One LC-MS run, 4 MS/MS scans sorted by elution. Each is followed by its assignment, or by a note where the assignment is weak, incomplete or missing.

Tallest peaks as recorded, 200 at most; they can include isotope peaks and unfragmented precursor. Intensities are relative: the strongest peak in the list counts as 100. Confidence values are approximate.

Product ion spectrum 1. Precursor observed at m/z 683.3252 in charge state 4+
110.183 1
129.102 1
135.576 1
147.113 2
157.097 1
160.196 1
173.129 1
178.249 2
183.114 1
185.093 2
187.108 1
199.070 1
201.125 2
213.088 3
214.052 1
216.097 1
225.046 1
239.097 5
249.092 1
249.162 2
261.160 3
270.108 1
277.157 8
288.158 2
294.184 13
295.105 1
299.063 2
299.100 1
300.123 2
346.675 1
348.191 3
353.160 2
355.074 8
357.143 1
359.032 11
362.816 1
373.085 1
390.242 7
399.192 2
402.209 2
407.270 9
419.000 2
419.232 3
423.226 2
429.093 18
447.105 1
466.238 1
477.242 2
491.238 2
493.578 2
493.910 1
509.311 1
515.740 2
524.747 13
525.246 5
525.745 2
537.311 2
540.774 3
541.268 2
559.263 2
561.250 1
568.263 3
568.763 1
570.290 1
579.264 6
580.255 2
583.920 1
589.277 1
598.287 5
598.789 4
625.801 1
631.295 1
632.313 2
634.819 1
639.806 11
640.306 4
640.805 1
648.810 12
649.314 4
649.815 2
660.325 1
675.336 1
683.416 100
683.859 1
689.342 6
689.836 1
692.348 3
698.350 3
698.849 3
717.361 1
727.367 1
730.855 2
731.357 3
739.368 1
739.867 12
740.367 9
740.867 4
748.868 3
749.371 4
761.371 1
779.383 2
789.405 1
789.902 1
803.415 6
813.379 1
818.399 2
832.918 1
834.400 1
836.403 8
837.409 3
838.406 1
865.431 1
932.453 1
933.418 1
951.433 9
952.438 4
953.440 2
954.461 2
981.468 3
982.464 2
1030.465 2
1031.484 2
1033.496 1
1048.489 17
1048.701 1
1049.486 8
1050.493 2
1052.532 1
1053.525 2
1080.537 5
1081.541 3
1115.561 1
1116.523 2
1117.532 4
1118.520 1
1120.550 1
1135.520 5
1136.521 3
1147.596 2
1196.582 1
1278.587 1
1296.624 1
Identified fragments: 147.11 is y1 +K | 261.16 is y3 +GG | 348.19 is y4 +S | 419.23 is y5 +A | 579.26 is y6 +C[Carbamidomethyl] | 692.35 is y7 +L | 346.68 is y7(2+) | 779.38 is y8 +S | 836.40 is y9 +G | 951.43 is y10 +D | 1048.49 is y11 +P | 524.75 is y11(2+) | 1135.52 is y12 +S | 568.26 is y12(2+) | 216.10 is b2 +TN | 353.16 is b3 +H | 660.33 is b6 +IGH | 761.37 is b7 +T | 818.40 is b8 +G | 981.47 is b9 +Y | 491.24 is b9(2+) | 1080.54 is b10 +V | 540.77 is b10(2+) | 598.29 is b11(2+) +N[Deamidated] | 399.19 is b11(3+) | 1296.62 is b12 +T | 648.81 is b12(2+) | 698.35 is b13(2+) +V | 748.87 is b14(2+) +T | 632.31 is b18(3+) | 187.11 is y2-NH3 | 402.21 is y5-NH3 | 561.25 is y6-H2O | 933.42 is y10-H2O | 1030.47 is y11-H2O | 515.74 is y11-H2O(2+) | 559.26 is y12-H2O(2+) | 199.07 is b2-NH3 | 589.28 is b11-H2O(2+) | 1278.59 is b12-H2O | 639.81 is b12-H2O(2+) | 689.34 is b13-H2O(2+) | 739.87 is b14-H2O(2+) | 789.41 is b15-H2O(2+) | 832.92 is b16-H2O(2+) | 183.11 is int. TV-H2O | 185.09 is int. SP | 201.13 is int. TV | 213.09 is int. PD | 288.16 is int. TVS | 300.12 is int. SPD | 357.14 is int. SPDG | 525.25 is y11(2+)+i | 525.75 is y11(2+)+2i | 568.76 is y12(2+)+i | 598.79 is b11(2+)+i | 640.31 is b12-H2O(2+)+i | 640.81 is b12-H2O(2+)+2i | 649.31 is b12(2+)+i | 649.82 is b12(2+)+2i | 698.85 is b13(2+)+i | 740.37 is b14-H2O(2+)+i | 740.87 is b14-H2O(2+)+2i | 749.37 is b14(2+)+i | 789.90 is b15-H2O(2+)+i | 837.41 is y9+i | 838.41 is y9+2i | 952.44 is y10+i | 953.44 is y10+2i | 982.46 is b9+i | 1049.49 is y11+i | 1050.49 is y11+2i | 1081.54 is b10+i | 1136.52 is y12+i
Potential peptides:
1. TNHIGHTGYVN[Deamidated]TVTVSPDGSLC[Carbamidomethyl]ASGGK	0.99
Calculated mass: 2729.2715 Da | Organism: Caenorhabditis elegans | Measured neutral mass: 2729.272 Da

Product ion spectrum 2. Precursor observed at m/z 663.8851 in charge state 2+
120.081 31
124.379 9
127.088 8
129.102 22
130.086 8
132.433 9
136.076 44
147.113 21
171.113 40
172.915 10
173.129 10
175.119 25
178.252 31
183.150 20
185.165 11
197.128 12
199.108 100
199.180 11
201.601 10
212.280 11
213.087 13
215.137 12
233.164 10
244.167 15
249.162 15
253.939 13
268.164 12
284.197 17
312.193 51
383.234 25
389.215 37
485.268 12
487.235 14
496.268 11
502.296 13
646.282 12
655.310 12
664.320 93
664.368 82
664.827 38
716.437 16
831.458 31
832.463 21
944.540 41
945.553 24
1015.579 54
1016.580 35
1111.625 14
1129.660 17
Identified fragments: 147.11 is y1 +K | 389.22 is y3 +NQ | 502.30 is y4 +I | 716.44 is y6 +TI | 831.46 is y7 +D | 944.54 is y8 +I | 1015.58 is y9 +A | 199.11 is b2 +[Delta:H(2)C(2)]-TA | 312.19 is b3 +I | 383.23 is b4 +A | 129.10 is y1-H2O | 130.09 is y1-NH3 | 485.27 is y4-NH3 | 1111.63 is y10-NH3 | 171.11 is a2 | 284.20 is a3 | 197.13 is int. TI-H2O | 215.14 is int. TI | 832.46 is y7+i | 1016.58 is y9+i
Potential peptides:
1. [Delta:H(2)C(2)]-TAIAIDTIINQK	0.85
2. anything else	0.15
Calculated mass: 1325.7555 Da | Organism: Caenorhabditis elegans | Measured neutral mass: 1325.756 Da

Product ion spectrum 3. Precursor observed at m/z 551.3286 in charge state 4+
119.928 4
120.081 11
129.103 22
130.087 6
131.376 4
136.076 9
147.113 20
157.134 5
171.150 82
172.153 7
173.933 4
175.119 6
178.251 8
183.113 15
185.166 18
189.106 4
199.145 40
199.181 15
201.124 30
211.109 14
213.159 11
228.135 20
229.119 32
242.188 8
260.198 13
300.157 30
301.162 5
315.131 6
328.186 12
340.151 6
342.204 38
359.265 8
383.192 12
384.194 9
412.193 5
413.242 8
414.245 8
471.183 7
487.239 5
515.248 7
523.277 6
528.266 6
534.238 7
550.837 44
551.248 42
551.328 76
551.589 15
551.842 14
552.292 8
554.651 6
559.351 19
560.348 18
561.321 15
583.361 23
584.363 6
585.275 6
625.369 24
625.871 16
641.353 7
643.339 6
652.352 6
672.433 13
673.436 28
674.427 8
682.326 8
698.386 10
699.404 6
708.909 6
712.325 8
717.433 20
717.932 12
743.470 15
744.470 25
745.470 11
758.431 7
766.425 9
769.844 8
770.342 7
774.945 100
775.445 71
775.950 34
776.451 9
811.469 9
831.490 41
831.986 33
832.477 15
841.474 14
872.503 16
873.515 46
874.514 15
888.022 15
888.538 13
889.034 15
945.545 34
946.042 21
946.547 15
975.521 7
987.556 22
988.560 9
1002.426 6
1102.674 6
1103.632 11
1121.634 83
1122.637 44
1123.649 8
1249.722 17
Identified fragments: 147.11 is y1 +K | 359.27 is y3 +LV | 583.36 is y5 +HS | 698.39 is y6 +D | 811.47 is y7 +I | 342.20 is y9(3+) +NV | 1121.63 is y10 +P | 561.32 is y10(2+) | 1249.72 is y11 +K | 625.37 is y11(2+) | 717.43 is y13(2+) +AI | 774.95 is y14(2+) +D | 831.49 is y15(2+) +I | 554.65 is y15(3+) | 888.02 is y16(2+) +L | 945.55 is y17(2+) +D | 199.15 is b2 +VV | 129.10 is y1-H2O | 130.09 is y1-NH3 | 1103.63 is y10-H2O | 708.91 is y13-NH3(2+) | 766.43 is y14-NH3(2+) | 743.47 is b14-H2O(2+) | 171.15 is a2 | 183.11 is int. SL-H2O | 185.17 is int. VL-CO | 201.12 is int. SL | 213.16 is int. VL | 229.12 is int. LD | 242.19 is int. IK | 300.16 is int. IDA | 328.19 is int. VLD | 413.24 is int. LIDA | 172.15 is a2+i | 301.16 is int. IDA+i | 584.36 is y5+i | 625.87 is y11(2+)+i | 717.93 is y13(2+)+i | 775.45 is y14(2+)+i | 775.95 is y14(2+)+2i | 776.45 is y14(2+)+3i | 831.99 is y15(2+)+i | 946.04 is y17(2+)+i | 946.55 is y17(2+)+2i | 1122.64 is y10+i | 1123.65 is y10+2i
Potential peptides:
1. VVLDLIDAIKPNVIDHSLVK selected as M+1	0.95
Calculated mass: 2200.2831 Da | Organism: Caenorhabditis elegans | Measured neutral mass: 2201.285 Da (M+1 peak)

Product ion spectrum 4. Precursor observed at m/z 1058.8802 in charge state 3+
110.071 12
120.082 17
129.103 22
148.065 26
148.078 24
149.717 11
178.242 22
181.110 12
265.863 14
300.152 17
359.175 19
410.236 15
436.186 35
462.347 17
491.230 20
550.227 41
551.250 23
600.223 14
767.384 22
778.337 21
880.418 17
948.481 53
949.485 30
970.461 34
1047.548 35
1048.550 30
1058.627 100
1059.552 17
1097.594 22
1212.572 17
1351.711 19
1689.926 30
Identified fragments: 551.25 is y5 | 948.48 is y9 | 1047.55 is y10 +V | 1097.59 is b10 | 129.10 is y1-H2O | 767.38 is b7-H2O | 1351.71 is b13-NH3 | 949.49 is y9+i | 1048.55 is y10+i
Potential peptides:
1. KVTTPEEIAQVATISAN[Deamidated]GDTVVGNLISDAMK selected as M+1	0.60
2. anything else	0.40
Measured neutral mass: 3173.619 Da (M+1 peak)

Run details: The sample was prepared from Caenorhabditis elegans. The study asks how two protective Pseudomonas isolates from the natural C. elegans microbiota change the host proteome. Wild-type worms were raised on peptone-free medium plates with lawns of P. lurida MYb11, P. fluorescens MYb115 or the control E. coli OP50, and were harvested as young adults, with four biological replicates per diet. About 1,500 worms per replicate were lysed with SDS/guanidinium buffer, sonicated with glass beads, reduced, alkylated and digested by SP3. Label-free DDA HCD nanoLC-MS/MS used a 2 h gradient on a 50 cm C18 column with an Orbitrap Fusion Lumos. Sample details: material: whole body; genotype: wild type; treatment: Escherichia coli OP50 (control); time: 12 h post L4 (young adult); medium: peptone-free medium plates. Proteolysis was carried out with trypsin. Instrument: Orbitrap Fusion Lumos, HCD.